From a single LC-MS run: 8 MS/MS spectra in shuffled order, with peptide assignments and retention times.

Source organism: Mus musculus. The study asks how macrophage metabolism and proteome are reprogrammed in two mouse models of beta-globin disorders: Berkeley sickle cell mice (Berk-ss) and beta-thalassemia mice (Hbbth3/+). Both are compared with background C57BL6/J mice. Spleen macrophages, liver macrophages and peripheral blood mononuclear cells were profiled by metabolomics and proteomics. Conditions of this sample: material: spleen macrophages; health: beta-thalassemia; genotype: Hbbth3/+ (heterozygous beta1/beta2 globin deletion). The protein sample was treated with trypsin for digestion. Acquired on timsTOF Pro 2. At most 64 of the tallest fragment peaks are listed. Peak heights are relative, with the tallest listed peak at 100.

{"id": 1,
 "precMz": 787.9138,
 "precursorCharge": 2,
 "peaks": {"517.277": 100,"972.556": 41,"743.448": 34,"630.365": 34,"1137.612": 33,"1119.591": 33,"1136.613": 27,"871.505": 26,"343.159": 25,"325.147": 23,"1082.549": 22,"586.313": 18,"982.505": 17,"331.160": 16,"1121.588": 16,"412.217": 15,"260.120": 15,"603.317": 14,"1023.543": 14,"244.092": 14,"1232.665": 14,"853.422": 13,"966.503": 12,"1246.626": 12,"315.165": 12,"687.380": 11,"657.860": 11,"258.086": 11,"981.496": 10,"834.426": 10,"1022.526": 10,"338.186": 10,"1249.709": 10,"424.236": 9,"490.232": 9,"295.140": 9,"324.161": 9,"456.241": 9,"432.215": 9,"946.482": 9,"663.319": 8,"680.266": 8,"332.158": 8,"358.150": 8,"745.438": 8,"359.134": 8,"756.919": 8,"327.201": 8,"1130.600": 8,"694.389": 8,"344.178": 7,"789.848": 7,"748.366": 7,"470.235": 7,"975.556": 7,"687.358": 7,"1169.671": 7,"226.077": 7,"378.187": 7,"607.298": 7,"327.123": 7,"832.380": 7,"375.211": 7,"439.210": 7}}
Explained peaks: y(4) = 517.28 | y(5) = 630.37 | y(6) = 743.45 | y(7) = 871.51 | y(8) = 972.56 | y(9) = 1119.59 | y(10) = 1232.67 | b(2) = 244.09 | b(3) = 343.16 | b(4) = 456.24 | b(7) = 832.38 | y(11)-NH3++ = 657.86 | b(2)-H2O = 226.08 | b(3)-H2O = 325.15 | b(4)-NH3 = 439.21 | b(10)-H2O = 1137.61 | a(3) = 315.17 | int. NVI = 327.20 | int. IM[+15.9949]TQ = 490.23
What it could be:
- ENVIM[+15.9949]TQILPC[+57.0215]IK: 99%
RT: 31.7 min

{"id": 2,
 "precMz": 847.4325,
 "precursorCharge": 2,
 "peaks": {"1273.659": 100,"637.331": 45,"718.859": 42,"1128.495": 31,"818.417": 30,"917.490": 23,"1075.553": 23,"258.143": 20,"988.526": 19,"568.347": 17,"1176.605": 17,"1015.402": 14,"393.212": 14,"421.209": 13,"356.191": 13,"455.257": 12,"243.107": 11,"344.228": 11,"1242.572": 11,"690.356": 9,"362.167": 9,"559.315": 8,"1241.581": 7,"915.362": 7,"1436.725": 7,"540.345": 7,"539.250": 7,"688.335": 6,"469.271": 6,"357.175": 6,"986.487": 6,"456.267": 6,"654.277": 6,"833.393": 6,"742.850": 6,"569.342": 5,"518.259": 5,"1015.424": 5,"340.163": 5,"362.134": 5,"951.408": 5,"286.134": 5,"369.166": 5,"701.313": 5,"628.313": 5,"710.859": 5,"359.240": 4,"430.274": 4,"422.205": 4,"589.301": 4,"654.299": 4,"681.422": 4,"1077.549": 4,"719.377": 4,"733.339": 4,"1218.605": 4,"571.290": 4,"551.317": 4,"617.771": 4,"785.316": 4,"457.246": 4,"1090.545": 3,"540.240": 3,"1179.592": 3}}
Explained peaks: y(3) = 359.24 | y(4) = 430.27 | y(5) = 559.32 | y(6) = 690.36 | y(7) = 818.42 | y(8) = 917.49 | y(9) = 988.53 | y(10) = 1075.55 | y(11) = 1176.61 | y(12) = 1273.66 | y(12)++ = 637.33 | y(13) = 1436.73 | y(13)++ = 718.86 | b(3) = 258.14 | b(4) = 421.21 | b(5) = 518.26 | b(7)-H2O = 688.34 | b(10)-H2O = 986.49 | a(4) = 393.21 | int. PTSA = 357.18 | int. YPT = 362.17
What it could be:
- SAVYPTSAVQMEAALR: 99%
Likely co-fragmented peptide: VINQILTEMDGM[+15.9949]STK, charge 2, m/z 848.42; its peaks: b(4) = 455.26 | y(5) = 539.25 | b(5) = 568.35 | y(6) = 654.28 | y(7) = 785.32 | y(9) = 1015.40 | y(10) = 1128.50 | y(11) = 1241.58
RT: 30.0 min

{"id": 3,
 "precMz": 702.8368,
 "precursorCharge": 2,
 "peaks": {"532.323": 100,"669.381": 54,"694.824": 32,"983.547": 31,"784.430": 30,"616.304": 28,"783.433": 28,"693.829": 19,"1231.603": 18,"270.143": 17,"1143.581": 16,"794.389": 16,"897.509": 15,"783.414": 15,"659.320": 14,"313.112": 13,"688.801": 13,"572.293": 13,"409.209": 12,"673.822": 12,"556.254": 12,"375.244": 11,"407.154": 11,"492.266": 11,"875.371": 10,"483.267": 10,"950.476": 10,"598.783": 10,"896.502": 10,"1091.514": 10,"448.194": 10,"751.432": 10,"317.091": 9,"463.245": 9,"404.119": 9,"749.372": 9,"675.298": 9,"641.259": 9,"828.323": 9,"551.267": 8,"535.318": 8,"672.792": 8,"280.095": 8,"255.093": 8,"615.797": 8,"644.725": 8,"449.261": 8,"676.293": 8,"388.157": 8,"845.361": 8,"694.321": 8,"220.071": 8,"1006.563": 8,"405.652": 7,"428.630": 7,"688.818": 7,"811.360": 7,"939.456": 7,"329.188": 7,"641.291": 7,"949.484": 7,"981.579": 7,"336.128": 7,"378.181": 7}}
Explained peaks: y(4) = 532.32 | y(5) = 669.38 | y(6) = 783.43 | y(7) = 896.50 | y(8) = 983.55 | y(8)++ = 492.27 | y(9) = 1143.58 | y(9)++ = 572.29 | y(10)++ = 615.80 | y(11)++ = 659.32 | y(8)-H2O++ = 483.27 | b(4)-H2O = 404.12 | precursor-H2O++ = 693.83 | precursor-NH3++ = 694.32
What it could be:
- SSSC[+57.0215]SINHPIFR: 99%
RT: 16.4 min

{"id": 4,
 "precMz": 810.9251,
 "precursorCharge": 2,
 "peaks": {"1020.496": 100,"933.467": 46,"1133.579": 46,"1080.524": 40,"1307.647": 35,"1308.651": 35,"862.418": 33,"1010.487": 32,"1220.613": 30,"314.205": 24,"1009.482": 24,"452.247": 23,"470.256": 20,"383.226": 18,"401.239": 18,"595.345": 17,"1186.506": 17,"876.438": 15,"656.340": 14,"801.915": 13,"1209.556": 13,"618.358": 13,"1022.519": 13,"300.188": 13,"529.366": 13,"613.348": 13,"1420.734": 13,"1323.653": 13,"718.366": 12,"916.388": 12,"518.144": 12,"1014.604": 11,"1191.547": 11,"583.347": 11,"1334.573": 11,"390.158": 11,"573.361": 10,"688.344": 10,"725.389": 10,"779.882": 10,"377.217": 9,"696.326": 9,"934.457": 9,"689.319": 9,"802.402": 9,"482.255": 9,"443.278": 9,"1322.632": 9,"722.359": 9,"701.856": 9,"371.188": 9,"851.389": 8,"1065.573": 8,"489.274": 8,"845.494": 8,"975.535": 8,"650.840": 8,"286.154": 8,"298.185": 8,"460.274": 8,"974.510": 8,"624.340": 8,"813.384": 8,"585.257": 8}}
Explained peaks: y(3) = 377.22 | y(5) = 618.36 | y(7) = 876.44 | y(8) = 933.47 | y(9) = 1020.50 | y(10) = 1133.58 | y(11) = 1220.61 | y(12) = 1307.65 | y(13) = 1420.73 | b(3) = 314.21 | b(4) = 401.24 | y(13)-H2O++ = 701.86 | b(4)-H2O = 383.23 | b(5)-H2O = 470.26 | b(6)-H2O = 583.35 | precursor-H2O++ = 801.92 | precursor-NH3++ = 802.40 | y(12) 13C = 1308.65
What it could be:
- SILSSLSGEELQTTR: 99%
RT: 31.5 min

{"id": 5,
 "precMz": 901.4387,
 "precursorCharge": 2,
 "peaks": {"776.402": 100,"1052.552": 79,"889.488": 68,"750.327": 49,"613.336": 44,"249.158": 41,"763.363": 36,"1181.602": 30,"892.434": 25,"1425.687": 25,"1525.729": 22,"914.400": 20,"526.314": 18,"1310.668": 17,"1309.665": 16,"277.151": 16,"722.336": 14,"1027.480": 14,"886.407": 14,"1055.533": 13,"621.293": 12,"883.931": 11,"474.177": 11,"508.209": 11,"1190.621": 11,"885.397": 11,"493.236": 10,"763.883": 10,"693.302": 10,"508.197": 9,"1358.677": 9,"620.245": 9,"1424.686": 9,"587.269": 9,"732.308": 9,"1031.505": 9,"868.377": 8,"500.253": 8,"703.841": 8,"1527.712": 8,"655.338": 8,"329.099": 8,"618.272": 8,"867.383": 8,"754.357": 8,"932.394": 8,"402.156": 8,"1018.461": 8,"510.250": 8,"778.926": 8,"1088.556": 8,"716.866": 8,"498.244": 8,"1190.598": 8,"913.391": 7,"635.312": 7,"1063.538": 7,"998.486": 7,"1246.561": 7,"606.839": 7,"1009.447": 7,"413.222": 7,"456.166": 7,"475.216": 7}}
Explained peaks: y(3) = 413.22 | y(4) = 526.31 | y(5) = 613.34 | y(6) = 776.40 | y(7) = 889.49 | y(8) = 1052.55 | y(9) = 1181.60 | y(10) = 1309.67 | y(10)++ = 655.34 | y(11) = 1424.69 | y(12) = 1525.73 | y(12)++ = 763.36 | b(2) = 277.15 | b(4) = 493.24 | b(5) = 621.29 | b(6) = 750.33 | b(7) = 913.39 | y(11)-H2O++ = 703.84 | y(12)-H2O++ = 754.36 | b(4)-H2O = 475.22 | b(6)-H2O = 732.31 | b(8)-NH3 = 1009.45 | a(2) = 249.16 | a(6) = 722.34 | a(7) = 885.40 | precursor-H2O++ = 892.43 | y(10) 13C = 1310.67
What it could be:
- YITDQEYIYSIHTR: 99%
RT: 24.8 min

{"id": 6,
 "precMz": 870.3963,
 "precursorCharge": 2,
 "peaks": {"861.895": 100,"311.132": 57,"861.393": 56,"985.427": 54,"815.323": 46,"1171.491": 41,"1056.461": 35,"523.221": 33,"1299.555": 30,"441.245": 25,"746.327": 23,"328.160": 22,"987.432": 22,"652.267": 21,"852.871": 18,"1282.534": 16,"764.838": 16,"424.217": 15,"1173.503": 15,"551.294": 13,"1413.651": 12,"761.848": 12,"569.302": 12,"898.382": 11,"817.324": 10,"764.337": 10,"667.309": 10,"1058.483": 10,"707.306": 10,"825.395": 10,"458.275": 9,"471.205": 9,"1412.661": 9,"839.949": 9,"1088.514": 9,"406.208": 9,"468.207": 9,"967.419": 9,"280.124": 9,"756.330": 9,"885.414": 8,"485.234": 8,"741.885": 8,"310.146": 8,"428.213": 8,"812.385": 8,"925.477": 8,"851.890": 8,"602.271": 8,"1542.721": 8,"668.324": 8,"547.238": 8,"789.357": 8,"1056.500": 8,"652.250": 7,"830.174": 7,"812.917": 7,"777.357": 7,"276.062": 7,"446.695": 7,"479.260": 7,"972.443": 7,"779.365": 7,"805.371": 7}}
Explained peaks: y(4) = 523.22 | y(5) = 652.27 | y(6) = 815.32 | y(8) = 985.43 | y(9) = 1056.46 | y(10) = 1171.49 | y(11) = 1299.56 | y(12) = 1412.66 | b(3) = 328.16 | b(4) = 441.25 | b(5) = 569.30 | b(8) = 812.39 | b(9) = 925.48 | y(8)-H2O = 967.42 | y(11)-NH3 = 1282.53 | y(13)-H2O++ = 761.85 | b(3)-H2O = 310.15 | b(3)-NH3 = 311.13 | b(4)-NH3 = 424.22 | b(5)-H2O = 551.29 | b(6)-NH3 = 667.31 | precursor-H2O++ = 861.39 | precursor-NH3++ = 861.90 | int. LQDA = 428.21 | int. QLQD = 485.23
What it could be:
- QAQLQDAGIYEC[+57.0215]ESK: 99%
RT: 19.4 min

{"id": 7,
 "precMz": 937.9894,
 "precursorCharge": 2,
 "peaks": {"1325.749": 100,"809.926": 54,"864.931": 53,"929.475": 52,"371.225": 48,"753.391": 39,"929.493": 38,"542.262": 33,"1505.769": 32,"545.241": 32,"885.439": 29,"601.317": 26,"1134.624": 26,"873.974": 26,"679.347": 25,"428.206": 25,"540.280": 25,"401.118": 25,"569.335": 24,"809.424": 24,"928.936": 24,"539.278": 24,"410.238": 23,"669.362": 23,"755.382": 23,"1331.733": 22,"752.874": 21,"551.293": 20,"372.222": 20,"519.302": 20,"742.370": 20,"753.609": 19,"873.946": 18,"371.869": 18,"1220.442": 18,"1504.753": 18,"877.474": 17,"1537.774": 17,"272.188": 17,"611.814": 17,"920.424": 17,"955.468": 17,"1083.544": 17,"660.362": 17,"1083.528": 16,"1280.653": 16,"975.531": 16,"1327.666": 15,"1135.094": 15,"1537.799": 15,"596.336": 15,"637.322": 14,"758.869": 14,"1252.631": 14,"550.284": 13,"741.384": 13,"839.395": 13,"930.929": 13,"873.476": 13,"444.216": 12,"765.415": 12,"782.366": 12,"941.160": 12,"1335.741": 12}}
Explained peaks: y(4) = 545.24 | y(6) = 741.38 | y(8) = 955.47 | y(9) = 1083.53 | y(9)++ = 542.26 | y(13) = 1504.75 | y(13)++ = 752.87 | y(14)++ = 809.42 | y(15)++ = 873.48 | b(3) = 371.23 | b(5) = 596.34 | b(10) = 1134.62 | b(15)++ = 864.93 | precursor-NH3++ = 929.48 | int. PVQVD = 539.28 | y(15)++ 13C = 873.97
What it could be:
- EKLPQPVQVDPVTHC[+57.0215]K: 99%
RT: 17.4 min

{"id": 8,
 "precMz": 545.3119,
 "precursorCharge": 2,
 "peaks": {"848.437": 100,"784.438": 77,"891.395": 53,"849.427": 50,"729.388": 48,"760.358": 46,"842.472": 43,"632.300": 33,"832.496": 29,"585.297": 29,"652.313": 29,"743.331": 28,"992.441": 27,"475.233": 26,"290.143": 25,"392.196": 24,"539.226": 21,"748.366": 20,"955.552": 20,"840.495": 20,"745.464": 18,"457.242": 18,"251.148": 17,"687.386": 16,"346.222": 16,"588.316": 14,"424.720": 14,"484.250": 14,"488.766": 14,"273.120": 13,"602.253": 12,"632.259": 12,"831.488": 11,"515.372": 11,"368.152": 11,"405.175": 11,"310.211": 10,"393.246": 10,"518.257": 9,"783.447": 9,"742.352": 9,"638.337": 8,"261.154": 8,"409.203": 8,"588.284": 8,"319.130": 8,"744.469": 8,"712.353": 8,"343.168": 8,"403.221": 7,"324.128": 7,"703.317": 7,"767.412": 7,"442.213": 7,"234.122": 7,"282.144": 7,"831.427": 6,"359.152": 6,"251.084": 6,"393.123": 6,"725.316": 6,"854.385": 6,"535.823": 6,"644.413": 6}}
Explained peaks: y(2) = 261.15 | y(3) = 392.20 | y(4) = 539.23 | y(5) = 652.31 | y(7) = 848.44 | y(7)++ = 424.72 | y(8)++ = 488.77 | y(4)-CH4SO = 475.23 | y(5)-CH4SO = 588.32 | y(6)-CH4SO = 687.39 | y(7)-CH4SO = 784.44
What it could be:
- IKPVLM[+15.9949]MNK: 85%
- IKPVLMM[+15.9949]NK: 15%
The peaks do not settle the modification site.
RT: 15.7 min